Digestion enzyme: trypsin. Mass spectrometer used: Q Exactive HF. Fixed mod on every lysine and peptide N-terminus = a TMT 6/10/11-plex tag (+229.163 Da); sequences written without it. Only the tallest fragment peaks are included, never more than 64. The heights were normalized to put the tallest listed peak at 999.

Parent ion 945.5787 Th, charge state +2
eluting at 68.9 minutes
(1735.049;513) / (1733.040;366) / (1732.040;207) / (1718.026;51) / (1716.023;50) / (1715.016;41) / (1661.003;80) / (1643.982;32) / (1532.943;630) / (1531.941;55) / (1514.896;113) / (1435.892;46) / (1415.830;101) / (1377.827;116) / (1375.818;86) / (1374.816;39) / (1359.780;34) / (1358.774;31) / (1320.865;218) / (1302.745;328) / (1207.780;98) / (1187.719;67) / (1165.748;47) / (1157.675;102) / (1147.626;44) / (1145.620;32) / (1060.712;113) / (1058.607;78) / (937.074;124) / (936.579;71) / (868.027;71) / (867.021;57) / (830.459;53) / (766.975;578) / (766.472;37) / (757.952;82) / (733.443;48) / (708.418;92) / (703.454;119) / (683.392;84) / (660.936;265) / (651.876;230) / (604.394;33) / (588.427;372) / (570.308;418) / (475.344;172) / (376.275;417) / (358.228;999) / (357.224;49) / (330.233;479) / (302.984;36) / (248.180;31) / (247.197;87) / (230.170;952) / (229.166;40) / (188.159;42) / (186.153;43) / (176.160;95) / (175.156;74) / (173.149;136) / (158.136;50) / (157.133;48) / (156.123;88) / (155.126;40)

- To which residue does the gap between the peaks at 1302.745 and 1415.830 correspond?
  The residue matching the gap of 113.085 is leucine or isoleucine (L/I), residue mass 113.084.

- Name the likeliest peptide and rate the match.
  QPDLFKDIVK, 99%

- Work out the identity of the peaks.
  358.228: b1, 230.170: tag ion, 1532.943: y9, 766.975: y9(2+), 330.233: a1, 570.308: b3, 376.275: y1, 588.427: y3, 1302.745: b7, 660.936: y7(2+), 651.876: b7(2+), 1320.865: y7, 475.344: y2, 937.074: precursor-NH3(2+), 703.454: y4, 1060.712: y5, 1514.896: b9, 1415.830: b8, 1207.780: y6, 708.418: b8(2+), 683.392: b4, 757.952: b9(2+), 936.579: precursor-H2O(2+), 1187.719: b6, 830.459: b5, 733.443: internal-DLFK, 1435.892: y8, 604.394: y6(2+)